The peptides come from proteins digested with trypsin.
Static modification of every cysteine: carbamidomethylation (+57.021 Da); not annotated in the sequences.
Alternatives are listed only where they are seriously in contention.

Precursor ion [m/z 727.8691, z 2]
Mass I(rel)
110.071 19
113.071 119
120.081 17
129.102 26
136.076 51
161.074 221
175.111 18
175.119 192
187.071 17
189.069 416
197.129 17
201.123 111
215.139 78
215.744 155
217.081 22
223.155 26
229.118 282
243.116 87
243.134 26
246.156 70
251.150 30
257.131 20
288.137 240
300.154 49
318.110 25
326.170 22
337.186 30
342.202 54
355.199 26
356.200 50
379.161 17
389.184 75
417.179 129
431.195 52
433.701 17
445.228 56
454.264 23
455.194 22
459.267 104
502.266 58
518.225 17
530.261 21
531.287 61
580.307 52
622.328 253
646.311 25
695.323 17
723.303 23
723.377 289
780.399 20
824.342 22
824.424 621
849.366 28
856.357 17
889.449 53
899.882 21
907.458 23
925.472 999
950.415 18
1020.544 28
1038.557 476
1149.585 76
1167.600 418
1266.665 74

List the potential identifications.
GMVELTTTYNVAR (confidence 99%)

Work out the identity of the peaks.
136.076 Imm-Y, 161.074 a2, 175.119 y1, 189.069 b2, 197.129 LT-H2O internal, 201.123 VE-CO internal, 215.139 LT internal, 229.118 VE internal, 243.134 EL internal, 246.156 y2, 288.137 b3, 342.202 VEL internal, 379.161 TYN internal, 389.184 a4, 417.179 b4, 445.228 ELTT internal, 459.267 y4, 502.266 a5, 530.261 b5, 622.328 y5, 723.377 y6, 824.424 y7, 907.458 y8-H2O, 925.472 y8, 1020.544 y9-H2O, 1038.557 y9, 1149.585 y10-H2O, 1167.600 y10, 1266.665 y11

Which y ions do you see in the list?
y1, y2, y4, y5, y6, y7, y8, y9, y10 and y11.

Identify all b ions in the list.
b2, b3, b4 and b5.

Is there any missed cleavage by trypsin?
Zero missed sites.